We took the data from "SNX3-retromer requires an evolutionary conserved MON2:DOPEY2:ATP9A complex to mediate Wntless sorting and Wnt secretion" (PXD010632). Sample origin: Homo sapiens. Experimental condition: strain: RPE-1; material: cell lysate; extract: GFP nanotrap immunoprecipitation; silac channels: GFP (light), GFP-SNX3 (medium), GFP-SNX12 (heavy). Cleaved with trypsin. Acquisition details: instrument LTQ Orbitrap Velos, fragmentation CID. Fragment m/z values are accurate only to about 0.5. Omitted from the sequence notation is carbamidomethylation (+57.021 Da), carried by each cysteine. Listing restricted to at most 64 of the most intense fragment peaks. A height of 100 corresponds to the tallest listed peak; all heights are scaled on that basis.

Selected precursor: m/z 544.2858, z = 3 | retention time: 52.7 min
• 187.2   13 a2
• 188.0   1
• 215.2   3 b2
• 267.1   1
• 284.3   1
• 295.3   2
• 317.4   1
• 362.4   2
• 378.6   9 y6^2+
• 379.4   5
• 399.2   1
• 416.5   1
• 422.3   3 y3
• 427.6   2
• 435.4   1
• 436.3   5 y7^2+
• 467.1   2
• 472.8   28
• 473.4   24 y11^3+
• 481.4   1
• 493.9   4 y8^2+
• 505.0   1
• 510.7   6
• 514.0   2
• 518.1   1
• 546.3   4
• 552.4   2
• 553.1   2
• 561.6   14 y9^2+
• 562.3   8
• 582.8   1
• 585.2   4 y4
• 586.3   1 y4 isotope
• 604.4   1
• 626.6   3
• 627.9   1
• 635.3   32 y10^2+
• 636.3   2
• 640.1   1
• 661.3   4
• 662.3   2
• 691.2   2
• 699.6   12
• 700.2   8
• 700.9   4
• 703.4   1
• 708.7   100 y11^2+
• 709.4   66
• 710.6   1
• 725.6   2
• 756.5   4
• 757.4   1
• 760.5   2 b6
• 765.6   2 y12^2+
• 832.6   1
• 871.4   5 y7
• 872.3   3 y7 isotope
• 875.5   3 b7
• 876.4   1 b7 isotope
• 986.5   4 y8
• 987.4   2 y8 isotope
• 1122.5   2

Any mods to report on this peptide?
Reportable modification: yes; a heavy SILAC label on K5, a heavy SILAC label on K11 and a heavy SILAC label on R13.

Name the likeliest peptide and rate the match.
TIFFK(+8)DDGNYK(+8)TR(+10)
Match confidence: confident